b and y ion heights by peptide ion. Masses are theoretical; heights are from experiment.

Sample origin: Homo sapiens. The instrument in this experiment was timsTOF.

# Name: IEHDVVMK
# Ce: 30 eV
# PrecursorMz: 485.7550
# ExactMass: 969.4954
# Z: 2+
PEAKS
- m=377.222;h=0.400 y3
- m=380.193;h=0.618 b3
- m=495.220;h=1.000 b4
- m=591.317;h=0.540 y5
- m=594.288;h=0.467 b5
- m=693.357;h=0.655 b6
- m=728.376;h=0.594 y6
- m=824.397;h=0.842 b7
- m=857.419;h=0.515 y7

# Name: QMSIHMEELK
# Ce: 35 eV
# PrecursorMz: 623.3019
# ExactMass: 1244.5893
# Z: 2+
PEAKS
- m=347.138;h=0.622 b3
- m=518.282;h=1.000 y4
- m=649.323;h=0.659 y5
- m=728.322;h=0.646 b6
- m=786.381;h=0.293 y6
- m=986.407;h=0.720 b8
- m=986.498;h=0.378 y8
- m=1117.538;h=0.524 y9

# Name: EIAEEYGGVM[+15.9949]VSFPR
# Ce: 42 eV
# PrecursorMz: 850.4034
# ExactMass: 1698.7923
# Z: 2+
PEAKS
- m=243.134;h=0.505 b2
- m=272.172;h=0.592 y2
- m=419.240;h=0.874 y3
- m=506.272;h=0.612 y4
- m=572.256;h=0.087 b5
- m=605.341;h=1.000 y5
- m=735.320;h=0.476 b6
- m=792.341;h=0.602 b7
- m=851.444;h=0.583 y7
- m=908.466;h=0.340 y8
- m=965.487;h=0.485 y9
- m=1095.466;h=0.612 b10
- m=1457.673;h=0.223 y13

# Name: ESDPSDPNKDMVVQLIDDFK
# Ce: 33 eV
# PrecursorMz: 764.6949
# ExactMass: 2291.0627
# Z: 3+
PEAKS
- m=294.181;h=0.126 y2
- m=409.208;h=0.052 y3
- m=429.162;h=0.408 b4
- m=439.735;h=0.419 y7^2+
- m=489.269;h=0.425 y8^2+
- m=524.235;h=0.575 y4
- m=543.223;h=0.322 b10^2+
- m=608.743;h=0.586 b11^2+
- m=631.221;h=0.115 b6
- m=637.319;h=0.454 y5
- m=658.277;h=1.000 b12^2+
- m=750.403;h=0.339 y6
- m=831.432;h=0.626 y14^2+
- m=878.462;h=0.356 y7
- m=888.945;h=0.305 y15^2+
- m=977.530;h=0.540 y8
- m=980.988;h=0.718 y17^2+
- m=1038.501;h=0.374 y18^2+
- m=1076.599;h=0.057 y9
- m=1082.017;h=0.333 y19^2+
- m=1085.438;h=0.374 b10
- m=1207.639;h=0.161 y10
- m=1216.479;h=0.218 b11
- m=1414.615;h=0.213 b13

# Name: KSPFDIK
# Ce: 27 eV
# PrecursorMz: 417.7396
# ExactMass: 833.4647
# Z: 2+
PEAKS
- m=260.197;h=0.232 y2
- m=375.224;h=0.071 y3
- m=522.292;h=0.726 y4
- m=575.282;h=0.369 b5
- m=619.345;h=1.000 y5
- m=688.366;h=0.137 b6
- m=706.377;h=0.220 y6

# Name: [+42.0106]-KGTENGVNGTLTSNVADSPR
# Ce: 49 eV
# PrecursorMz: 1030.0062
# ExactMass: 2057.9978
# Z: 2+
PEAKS
- m=359.204;h=0.789 y3
- m=545.268;h=0.549 y5
- m=572.267;h=0.859 b5
- m=758.379;h=0.620 y7
- m=842.400;h=0.789 b8
- m=1000.469;h=0.859 b10
- m=1217.612;h=1.000 y12